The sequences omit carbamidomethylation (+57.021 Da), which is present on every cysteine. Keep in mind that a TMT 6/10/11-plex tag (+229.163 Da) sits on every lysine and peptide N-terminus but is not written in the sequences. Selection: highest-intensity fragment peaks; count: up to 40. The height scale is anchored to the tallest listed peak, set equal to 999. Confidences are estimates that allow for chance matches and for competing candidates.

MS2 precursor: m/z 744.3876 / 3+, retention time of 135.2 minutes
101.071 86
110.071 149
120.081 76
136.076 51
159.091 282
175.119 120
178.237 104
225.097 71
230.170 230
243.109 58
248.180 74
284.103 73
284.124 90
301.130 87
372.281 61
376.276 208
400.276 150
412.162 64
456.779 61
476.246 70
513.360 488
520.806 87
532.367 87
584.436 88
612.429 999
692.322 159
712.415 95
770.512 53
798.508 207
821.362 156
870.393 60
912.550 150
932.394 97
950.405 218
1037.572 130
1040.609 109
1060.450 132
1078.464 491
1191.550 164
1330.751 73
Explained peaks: 175.119 -> y1, 476.246 -> y4, 692.322 -> y6, 821.362 -> y7, 950.405 -> y8, 1078.464 -> y9, 1191.550 -> y10, 400.276 -> b2, 513.360 -> b3, 612.429 -> b4, 798.508 -> b5, 912.550 -> b6, 1040.609 -> b7, 932.394 -> y8-H2O, 1060.450 -> y9-H2O, 372.281 -> a2, 584.436 -> a4, 770.512 -> a5, 243.109 -> NQ internal, 301.130 -> WN internal, 101.071 -> Imm-Q, 159.091 -> Imm-W, 230.170 -> whole tag
Call: GLLVWNQIQEESEETAR [0.99]
Mods: only the fixed ones
Formula: C94[13C]4H156N25[15N]O33
Calculated monoisotopic mass: 2230.1433 Da
Precursor error: -1.0 ppm
Intensity explained: 75%
Bonds covered: 12 of 16
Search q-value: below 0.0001
Protein match: Solute carrier family 23 member 1-like (LOC102900083, A0ABI7WHL7)
Organism: Felis catus
Measured neutral mass: 2230.141 Da
Order not shown by the fragments: G1-L2, S12-E13, E14-A16

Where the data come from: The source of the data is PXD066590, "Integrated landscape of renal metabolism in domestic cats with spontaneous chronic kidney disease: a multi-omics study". Source species: Felis catus. Enzyme: trypsin. What were the spectra measured on? Orbitrap Fusion Lumos.